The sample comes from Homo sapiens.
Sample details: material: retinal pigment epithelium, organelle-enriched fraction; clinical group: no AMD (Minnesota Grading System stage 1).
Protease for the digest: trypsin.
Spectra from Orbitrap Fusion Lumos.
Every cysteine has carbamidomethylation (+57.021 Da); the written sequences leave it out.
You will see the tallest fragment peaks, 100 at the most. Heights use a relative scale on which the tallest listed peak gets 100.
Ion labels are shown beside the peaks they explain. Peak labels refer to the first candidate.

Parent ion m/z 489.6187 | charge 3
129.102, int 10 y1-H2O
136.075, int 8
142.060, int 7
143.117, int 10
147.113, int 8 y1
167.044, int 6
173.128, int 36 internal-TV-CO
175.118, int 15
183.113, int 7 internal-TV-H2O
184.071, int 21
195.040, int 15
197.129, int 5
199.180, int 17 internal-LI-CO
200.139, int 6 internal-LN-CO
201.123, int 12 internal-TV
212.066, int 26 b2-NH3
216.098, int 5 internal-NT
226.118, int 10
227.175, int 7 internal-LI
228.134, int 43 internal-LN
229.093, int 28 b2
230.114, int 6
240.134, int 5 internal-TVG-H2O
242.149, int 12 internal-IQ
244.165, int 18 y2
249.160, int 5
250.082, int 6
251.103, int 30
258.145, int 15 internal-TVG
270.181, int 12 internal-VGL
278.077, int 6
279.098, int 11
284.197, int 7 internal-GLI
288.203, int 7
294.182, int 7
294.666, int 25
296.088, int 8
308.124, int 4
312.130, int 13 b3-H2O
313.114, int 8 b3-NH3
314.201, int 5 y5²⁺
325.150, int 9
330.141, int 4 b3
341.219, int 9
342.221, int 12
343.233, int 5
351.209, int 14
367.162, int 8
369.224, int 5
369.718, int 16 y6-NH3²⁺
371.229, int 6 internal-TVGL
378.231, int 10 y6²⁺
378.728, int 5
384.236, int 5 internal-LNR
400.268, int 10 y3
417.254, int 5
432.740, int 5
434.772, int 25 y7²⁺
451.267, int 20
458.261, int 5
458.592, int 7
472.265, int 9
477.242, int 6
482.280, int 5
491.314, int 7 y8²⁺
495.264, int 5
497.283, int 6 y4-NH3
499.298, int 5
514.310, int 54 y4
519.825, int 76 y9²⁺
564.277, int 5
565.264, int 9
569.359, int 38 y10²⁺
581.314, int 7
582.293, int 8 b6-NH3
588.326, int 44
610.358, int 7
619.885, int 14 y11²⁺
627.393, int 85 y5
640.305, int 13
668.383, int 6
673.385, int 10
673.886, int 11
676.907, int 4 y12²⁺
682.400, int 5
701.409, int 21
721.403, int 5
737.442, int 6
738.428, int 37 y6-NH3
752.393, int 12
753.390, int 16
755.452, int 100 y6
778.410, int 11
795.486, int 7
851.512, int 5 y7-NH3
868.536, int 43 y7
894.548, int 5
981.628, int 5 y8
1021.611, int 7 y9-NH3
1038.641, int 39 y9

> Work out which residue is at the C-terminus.
Lysine [K].

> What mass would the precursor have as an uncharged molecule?
The calculation (m/z − 1.00728) × 3 returns 1465.834 Da.

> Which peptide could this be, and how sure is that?
#1 NNTVGLIQLNRPK - 0.99

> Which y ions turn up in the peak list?
y1, y2, y3, y4, y5, y6, y7, y8, y9, y10, y11 and y12.

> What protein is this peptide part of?
Enoyl-CoA hydratase, mitochondrial (ECHS1, P30084), residues 44 to 56.